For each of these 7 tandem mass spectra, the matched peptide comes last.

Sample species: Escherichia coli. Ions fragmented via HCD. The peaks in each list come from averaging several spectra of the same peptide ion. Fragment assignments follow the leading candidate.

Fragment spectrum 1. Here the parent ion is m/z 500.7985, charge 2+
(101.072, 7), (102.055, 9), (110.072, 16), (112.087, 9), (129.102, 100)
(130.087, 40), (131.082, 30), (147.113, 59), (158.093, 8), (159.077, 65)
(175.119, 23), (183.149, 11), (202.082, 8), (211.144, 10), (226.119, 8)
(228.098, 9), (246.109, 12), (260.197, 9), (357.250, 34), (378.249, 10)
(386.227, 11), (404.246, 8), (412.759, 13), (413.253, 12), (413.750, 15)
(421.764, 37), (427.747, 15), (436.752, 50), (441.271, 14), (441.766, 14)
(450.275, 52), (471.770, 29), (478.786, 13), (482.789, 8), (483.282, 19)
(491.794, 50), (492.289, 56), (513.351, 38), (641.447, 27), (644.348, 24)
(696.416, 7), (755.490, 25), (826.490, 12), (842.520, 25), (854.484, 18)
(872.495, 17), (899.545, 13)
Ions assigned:
* 147.113 = y1 +K
* 260.197 = y2 +L
* 357.250 = y3 +P
* 513.351 = y4 +R
* 641.447 = y5 +K
* 755.490 = y6 +N
* 378.249 = y6²⁺
* 842.520 = y7 +S
* 421.764 = y7²⁺
* 899.545 = y8 +G
* 450.275 = y8²⁺
* 159.077 = b2 +TG
* 246.109 = b3 +S
* 644.348 = b6 +NKR
* 854.484 = b8 +PL
* 427.747 = b8²⁺
* 129.102 = y1-H2O
* 130.087 = y1-NH3
* 412.759 = y7-H2O²⁺
* 413.253 = y7-NH3²⁺
* 441.271 = y8-H2O²⁺
* 441.766 = y8-NH3²⁺
* 228.098 = b3-H2O
* 131.082 = a2
* 826.490 = a8
* 491.794 = p-H2O²⁺
* 492.289 = p-NH3²⁺
* 183.149 = internal PL-CO
* 202.082 = internal SN
* 211.144 = internal PL
* 112.087 = R-NH3 immonium
First choice: TGSNKRPLK - 0.99
Formula: C42H77N15O13
Monoisotopic mass: 999.5825 Da

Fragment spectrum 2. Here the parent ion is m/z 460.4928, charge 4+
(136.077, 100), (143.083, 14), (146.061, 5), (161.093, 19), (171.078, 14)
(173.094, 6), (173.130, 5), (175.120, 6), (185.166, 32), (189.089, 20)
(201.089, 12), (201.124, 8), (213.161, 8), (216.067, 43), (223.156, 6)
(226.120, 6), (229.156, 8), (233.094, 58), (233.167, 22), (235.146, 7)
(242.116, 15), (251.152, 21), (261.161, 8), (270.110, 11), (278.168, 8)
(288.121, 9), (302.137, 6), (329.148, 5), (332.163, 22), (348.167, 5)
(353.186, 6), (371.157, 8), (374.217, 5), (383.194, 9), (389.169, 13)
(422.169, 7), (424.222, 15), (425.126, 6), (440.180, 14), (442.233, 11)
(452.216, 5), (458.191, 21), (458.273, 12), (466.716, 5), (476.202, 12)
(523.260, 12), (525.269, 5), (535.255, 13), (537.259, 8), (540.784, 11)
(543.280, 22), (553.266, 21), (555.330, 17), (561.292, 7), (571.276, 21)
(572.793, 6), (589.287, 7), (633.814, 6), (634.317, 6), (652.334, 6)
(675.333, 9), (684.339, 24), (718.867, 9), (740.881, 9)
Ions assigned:
* 175.120 = y1 +R
* 374.217 = y3 +AQ
* 189.089 = b2 +ST
* 389.169 = b4 +AE
* 476.202 = b5 +S
* 589.287 = b6 +I
* 171.078 = b2-H2O
* 242.116 = b3-H2O
* 371.157 = b4-H2O
* 458.191 = b5-H2O
* 571.276 = b6-H2O
* 161.093 = a2
* 561.292 = a6
* 270.110 = internal AES-H2O
* 288.121 = internal AES
* 302.137 = internal TAE
* 136.077 = Y immonium
First choice: STAESIVYSALETLAQR - 0.90
Formula: C79H131N21O29
Monoisotopic mass: 1837.9422 Da

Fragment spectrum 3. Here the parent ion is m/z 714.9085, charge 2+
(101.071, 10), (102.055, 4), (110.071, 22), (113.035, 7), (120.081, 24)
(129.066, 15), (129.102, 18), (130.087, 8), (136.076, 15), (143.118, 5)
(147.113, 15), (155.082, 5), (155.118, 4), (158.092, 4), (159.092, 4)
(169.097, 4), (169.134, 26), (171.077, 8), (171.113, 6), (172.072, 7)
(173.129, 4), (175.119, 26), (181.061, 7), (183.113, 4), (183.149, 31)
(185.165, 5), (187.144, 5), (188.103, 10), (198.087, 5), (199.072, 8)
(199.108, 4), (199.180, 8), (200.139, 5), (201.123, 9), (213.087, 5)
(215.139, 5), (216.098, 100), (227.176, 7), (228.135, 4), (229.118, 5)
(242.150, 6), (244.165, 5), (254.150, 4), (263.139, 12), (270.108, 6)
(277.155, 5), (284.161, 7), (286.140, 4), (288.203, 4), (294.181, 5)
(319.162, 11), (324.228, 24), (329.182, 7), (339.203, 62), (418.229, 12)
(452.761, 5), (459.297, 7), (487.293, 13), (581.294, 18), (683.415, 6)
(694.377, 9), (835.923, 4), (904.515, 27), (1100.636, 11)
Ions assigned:
* 147.113 = y1 +K
* 319.162 = y3 +GD
* 418.229 = y4 +V
* 581.294 = y5 +Y
* 694.377 = y6 +I
* 904.515 = y8 +PL
* 452.761 = y8²⁺
* 1100.636 = y10 +PV
* 216.098 = b2 +TN
* 329.182 = b3 +L
* 129.102 = y1-H2O
* 130.087 = y1-NH3
* 198.087 = b2-H2O
* 199.072 = b2-NH3
* 188.103 = a2
* 294.181 = internal PVP
* 324.228 = internal PLI
* 487.293 = internal PLIY
* 683.415 = internal PVPLIY
* 136.076 = Y immonium
First choice: TNLPVPLIYVGDK - 0.99
Formula: C67H109N15O19
Monoisotopic mass: 1427.8024 Da

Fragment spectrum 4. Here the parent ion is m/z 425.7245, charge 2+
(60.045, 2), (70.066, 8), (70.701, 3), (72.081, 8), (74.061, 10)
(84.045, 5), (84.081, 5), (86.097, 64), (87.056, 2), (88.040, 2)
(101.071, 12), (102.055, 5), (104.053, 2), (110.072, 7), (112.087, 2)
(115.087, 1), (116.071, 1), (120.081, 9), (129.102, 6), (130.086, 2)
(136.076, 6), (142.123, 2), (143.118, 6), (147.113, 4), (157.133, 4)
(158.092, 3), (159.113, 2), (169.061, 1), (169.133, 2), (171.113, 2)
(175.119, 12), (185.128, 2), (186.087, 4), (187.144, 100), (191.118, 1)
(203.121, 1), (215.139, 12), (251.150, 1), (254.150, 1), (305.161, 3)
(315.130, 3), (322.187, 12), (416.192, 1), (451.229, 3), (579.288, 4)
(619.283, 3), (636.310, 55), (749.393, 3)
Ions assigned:
* 175.119 = y1 +R
* 322.187 = y2 +F
* 451.229 = y3 +E
* 579.288 = y4 +Q
* 636.310 = y5 +G
* 749.393 = y6 +L
* 215.139 = b2 +TL
* 158.092 = y1-NH3
* 305.161 = y2-NH3
* 619.283 = y5-NH3
* 254.150 = b3-H2O
* 74.061 = a1
* 187.144 = a2
* 143.118 = internal LG-CO
* 171.113 = internal LG
* 186.087 = internal GQ
* 315.130 = internal GQE
* 84.045 = E-H2O immonium
* 86.097 = L/I immonium
* 101.071 = Q immonium
* 102.055 = E immonium
* 112.087 = R-NH3 immonium
* 120.081 = F immonium
First choice: TLGQEFR - 0.99
Formula: C37H59N11O12
Monoisotopic mass: 849.4345 Da

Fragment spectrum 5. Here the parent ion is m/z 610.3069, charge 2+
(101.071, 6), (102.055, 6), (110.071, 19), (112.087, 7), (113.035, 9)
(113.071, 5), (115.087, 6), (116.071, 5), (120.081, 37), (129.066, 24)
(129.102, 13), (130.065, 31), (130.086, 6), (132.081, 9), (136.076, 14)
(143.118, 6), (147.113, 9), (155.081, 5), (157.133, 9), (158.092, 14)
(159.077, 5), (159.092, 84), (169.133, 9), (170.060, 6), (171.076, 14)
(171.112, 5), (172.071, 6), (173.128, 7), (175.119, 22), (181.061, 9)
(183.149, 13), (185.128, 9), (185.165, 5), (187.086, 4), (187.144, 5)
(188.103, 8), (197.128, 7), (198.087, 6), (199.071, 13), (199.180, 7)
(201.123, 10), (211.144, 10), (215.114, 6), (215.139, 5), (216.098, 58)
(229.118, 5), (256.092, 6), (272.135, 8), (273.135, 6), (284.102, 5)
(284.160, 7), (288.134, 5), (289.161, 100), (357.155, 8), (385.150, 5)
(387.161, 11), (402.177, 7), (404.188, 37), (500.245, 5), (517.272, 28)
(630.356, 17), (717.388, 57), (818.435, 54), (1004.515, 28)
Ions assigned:
* 175.119 = y1 +R
* 289.161 = y3 +GG
* 404.188 = y4 +N(+0.98)
* 517.272 = y5 +L
* 630.356 = y6 +L
* 717.388 = y7 +S
* 818.435 = y8 +T
* 1004.515 = y9 +W
* 216.098 = b2 +TN
* 402.177 = b3 +W
* 158.092 = y1-NH3
* 215.114 = y2-NH3
* 272.135 = y3-NH3
* 387.161 = y4-NH3
* 500.245 = y5-NH3
* 198.087 = b2-H2O
* 199.071 = b2-NH3
* 385.150 = b3-NH3
* 188.103 = a2
* 173.128 = internal SL-CO
* 201.123 = internal SL
* 229.118 = internal LN(+0.98)
* 288.134 = internal WT
* 112.087 = R-NH3 immonium
* 159.092 = W immonium
First choice: TNWTSLLN(+0.98)GGR - 0.99
Formula: C52H82N16O18
Monoisotopic mass: 1218.5993 Da

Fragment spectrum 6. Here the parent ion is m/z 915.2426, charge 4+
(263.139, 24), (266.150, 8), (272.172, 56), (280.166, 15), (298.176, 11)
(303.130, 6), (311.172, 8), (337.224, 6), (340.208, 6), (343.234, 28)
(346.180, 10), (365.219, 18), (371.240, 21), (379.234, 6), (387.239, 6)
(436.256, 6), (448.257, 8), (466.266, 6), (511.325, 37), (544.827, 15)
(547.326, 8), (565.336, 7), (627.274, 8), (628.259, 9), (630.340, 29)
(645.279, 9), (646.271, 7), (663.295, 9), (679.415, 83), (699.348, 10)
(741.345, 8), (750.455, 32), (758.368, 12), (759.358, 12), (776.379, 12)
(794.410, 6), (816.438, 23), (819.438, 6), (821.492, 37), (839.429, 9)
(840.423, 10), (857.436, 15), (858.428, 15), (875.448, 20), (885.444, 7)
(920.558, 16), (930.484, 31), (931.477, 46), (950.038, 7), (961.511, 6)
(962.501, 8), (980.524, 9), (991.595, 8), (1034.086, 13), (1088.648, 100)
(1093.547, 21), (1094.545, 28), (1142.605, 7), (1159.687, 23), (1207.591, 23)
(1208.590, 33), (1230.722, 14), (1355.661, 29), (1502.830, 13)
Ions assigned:
* 343.234 = y3 +PVK
* 511.325 = y5 +PA
* 679.415 = y7 +PA
* 340.208 = y7²⁺
* 750.455 = y8 +A
* 821.492 = y9 +A
* 920.558 = y10 +V
* 991.595 = y11 +A
* 1088.648 = y12 +P
* 544.827 = y12²⁺
* 1159.687 = y13 +A
* 1230.722 = y14 +A
* 1502.830 = y17 +GNT
* 950.038 = y21²⁺
* 1034.086 = y23²⁺ +PA
* 303.130 = b3 +TNS
* 663.295 = b7
* 776.379 = b8 +L
* 875.448 = b9 +V
* 1142.605 = b12 +GPL
* 565.336 = y6-NH3
* 645.279 = b7-H2O
* 646.271 = b7-NH3
* 758.368 = b8-H2O
* 759.358 = b8-NH3
* 857.436 = b9-H2O
* 858.428 = b9-NH3
* 266.150 = internal PAP
* 280.166 = internal PVT-H2O
* 298.176 = internal PVT
* 311.172 = internal AAPA
* 365.219 = internal PAPV
* 466.266 = internal PAPVT
First choice: TNSSSSVLVGPLFGSSAPAPVTVGNTAAPAVAAPAPAPVK - 0.90
Formula: C163H265N43O52
Monoisotopic mass: 3656.9414 Da

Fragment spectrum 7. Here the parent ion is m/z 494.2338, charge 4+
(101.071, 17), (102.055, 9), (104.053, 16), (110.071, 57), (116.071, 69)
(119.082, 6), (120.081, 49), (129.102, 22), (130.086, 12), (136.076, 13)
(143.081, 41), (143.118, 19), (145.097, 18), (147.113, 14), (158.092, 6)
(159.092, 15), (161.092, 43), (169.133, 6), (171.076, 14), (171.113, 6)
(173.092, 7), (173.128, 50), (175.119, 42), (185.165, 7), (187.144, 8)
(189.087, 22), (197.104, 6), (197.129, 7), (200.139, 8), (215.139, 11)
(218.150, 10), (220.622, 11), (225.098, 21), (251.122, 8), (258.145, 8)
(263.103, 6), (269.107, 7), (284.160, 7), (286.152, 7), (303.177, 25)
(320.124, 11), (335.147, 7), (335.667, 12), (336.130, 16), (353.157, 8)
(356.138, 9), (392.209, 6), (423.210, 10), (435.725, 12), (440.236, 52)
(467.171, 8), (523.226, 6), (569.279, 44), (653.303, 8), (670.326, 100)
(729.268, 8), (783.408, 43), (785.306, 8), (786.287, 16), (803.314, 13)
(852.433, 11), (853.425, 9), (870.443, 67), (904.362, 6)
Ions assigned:
* 175.119 = y1 +R
* 303.177 = y2 +Q
* 440.236 = y3 +H
* 220.622 = y3²⁺
* 569.279 = y4 +E
* 670.326 = y5 +T
* 335.667 = y5²⁺
* 783.408 = y6 +L
* 392.209 = y6²⁺
* 870.443 = y7 +S
* 435.725 = y7²⁺
* 189.087 = b2 +ST
* 158.092 = y1-NH3
* 286.152 = y2-NH3
* 423.210 = y3-NH3
* 653.303 = y5-NH3
* 852.433 = y7-H2O
* 171.076 = b2-H2O
* 523.226 = b5-H2O
* 161.092 = a2
* 143.118 = internal GI-CO
* 171.113 = internal GI
* 187.144 = internal LT-CO
* 197.104 = internal SH-CO
* 197.129 = internal LT-H2O
* 215.139 = internal LT
* 225.098 = internal SH
* 258.145 = internal GIS
* 263.103 = internal FD
* 269.107 = internal HM
* 320.124 = internal FDG
* 335.147 = internal QSH-H2O
* 353.157 = internal QSH
* 356.138 = internal SHM
* 101.071 = Q immonium
* 102.055 = E immonium
* 104.053 = M immonium
* 110.071 = H immonium
* 120.081 = F immonium
* 853.425 = y7-H2O+i
First choice: STQSHMFDGISLTEHQR - 0.99
Formula: C82H128N26O29S
Monoisotopic mass: 1972.9061 Da